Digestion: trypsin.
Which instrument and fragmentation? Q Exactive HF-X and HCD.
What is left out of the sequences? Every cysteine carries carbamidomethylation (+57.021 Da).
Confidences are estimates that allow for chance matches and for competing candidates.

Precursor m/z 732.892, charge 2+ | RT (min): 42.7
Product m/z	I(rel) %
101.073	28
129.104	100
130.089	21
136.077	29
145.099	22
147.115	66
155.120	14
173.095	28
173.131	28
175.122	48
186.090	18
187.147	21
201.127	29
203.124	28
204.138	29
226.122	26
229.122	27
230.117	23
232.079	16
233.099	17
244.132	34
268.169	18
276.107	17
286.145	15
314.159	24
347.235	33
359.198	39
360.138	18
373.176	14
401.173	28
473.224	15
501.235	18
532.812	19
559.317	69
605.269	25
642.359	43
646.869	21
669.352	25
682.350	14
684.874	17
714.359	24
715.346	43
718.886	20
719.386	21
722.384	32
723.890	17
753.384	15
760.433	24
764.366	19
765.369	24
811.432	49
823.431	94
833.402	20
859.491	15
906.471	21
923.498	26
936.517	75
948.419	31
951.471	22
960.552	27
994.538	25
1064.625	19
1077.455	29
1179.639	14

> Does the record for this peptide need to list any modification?
No, none to report.

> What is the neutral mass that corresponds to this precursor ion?
From (m/z − 1.00728) × 2 we get 1463.769 Da.

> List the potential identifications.
GDLDKITYPDSIK
Confidence: 0.99

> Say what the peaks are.
147.12 y1 | 347.24 y3 | 559.32 y5 | 722.38 y6 | 823.43 y7 | 936.52 y8 | 1064.63 y9 | 532.81 y9++ | 1179.64 y10 | 646.87 y11++ | 286.15 b3 | 401.17 b4 | 642.36 b6 | 906.47 b8 | 129.10 y1-H2O | 130.09 y1-NH3 | 373.18 a4 | 723.89 p-H2O++ | 136.08 imm. Y
Likely co-fragmented peptide: ACQLAVAAGTDYVK (2+, m/z 733.88): 232.08 b2 | 360.14 b3 | 473.22 b4 | 682.35 y6 | 753.38 y7 | 923.50 y9 | 994.54 y10